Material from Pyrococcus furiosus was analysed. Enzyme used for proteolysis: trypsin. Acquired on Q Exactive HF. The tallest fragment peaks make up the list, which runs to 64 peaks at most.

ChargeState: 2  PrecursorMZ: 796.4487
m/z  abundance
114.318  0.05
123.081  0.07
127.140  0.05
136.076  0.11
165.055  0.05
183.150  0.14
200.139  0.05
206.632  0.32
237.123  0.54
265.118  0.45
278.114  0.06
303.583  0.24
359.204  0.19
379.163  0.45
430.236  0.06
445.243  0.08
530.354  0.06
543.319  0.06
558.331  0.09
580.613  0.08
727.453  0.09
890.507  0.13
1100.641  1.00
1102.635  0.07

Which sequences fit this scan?
TYNLPIYAILAPSR
P(correct): 99%

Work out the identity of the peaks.
359.20  y3
430.24  y4
543.32  y5
727.45  y7
890.51  y8
1100.64  y10
265.12  b2
379.16  b3
237.12  a2
278.11  internal YN
445.24  internal PIYA
558.33  internal PIYAI
136.08  imm. Y